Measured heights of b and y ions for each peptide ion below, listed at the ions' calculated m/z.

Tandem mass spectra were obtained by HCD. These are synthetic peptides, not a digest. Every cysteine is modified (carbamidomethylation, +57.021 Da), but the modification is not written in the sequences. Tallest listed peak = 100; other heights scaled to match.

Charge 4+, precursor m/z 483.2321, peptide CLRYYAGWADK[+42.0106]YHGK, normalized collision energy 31
147.113 (30) = y1
204.134 (30) = y2
297.147 (5) = b4^2
337.685 (23) = y5^2
341.193 (30) = y3
395.198 (20) = y6^2
430.223 (32) = b3
430.717 (64) = y7^2
504.257 (33) = y4
523.756 (20) = y8^2
552.267 (27) = y9^2
576.265 (16) = b13^3
587.786 (12) = y10^2
593.286 (41) = b4
674.362 (37) = y5
756.350 (53) = b5
789.389 (57) = y6
827.387 (22) = b6
860.426 (100) = y7
884.408 (34) = b7
1070.488 (6) = b8

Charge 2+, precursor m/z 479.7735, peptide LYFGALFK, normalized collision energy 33
147.113 (9) = y1
277.155 (16) = b2
294.181 (40) = y2
407.265 (14) = y3
478.302 (7) = y4
535.324 (32) = y5
552.282 (3) = b5
682.392 (100) = y6
845.456 (33) = y7

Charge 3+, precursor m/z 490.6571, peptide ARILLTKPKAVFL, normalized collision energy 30
132.102 (96) = y1
228.146 (4) = b2
279.170 (75) = y2
334.726 (3) = b6^2
337.715 (14) = y6^2
341.230 (8) = b3
447.300 (6) = b8^2
454.314 (42) = b4
511.348 (15) = b9^2
546.866 (28) = b10^2
567.398 (57) = b5
596.400 (100) = b11^2
668.445 (71) = b6
669.935 (100) = b12^2
674.424 (58) = y6
796.540 (17) = b7
802.519 (4) = y7
903.566 (6) = y8

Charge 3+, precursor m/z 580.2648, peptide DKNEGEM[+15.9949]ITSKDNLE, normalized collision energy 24
148.060 (100) = y1
244.129 (15) = b2
261.145 (12) = y2
337.143 (4) = b6^2
358.172 (3) = b3
403.698 (13) = y7^2
410.661 (63) = b7^2
460.240 (7) = y8^2
467.203 (10) = b8^2
487.215 (10) = b4
490.214 (1) = y4
517.727 (36) = b9^2
533.758 (8) = y9^2
544.236 (4) = b5
618.309 (12) = y5
673.279 (22) = b6
682.804 (6) = b12^2
705.341 (49) = y6
739.825 (79) = b13^2
796.367 (54) = b14^2
806.389 (79) = y7
820.314 (47) = b7
919.473 (20) = y8
933.398 (15) = b8
1034.446 (3) = b9
1121.478 (2) = b10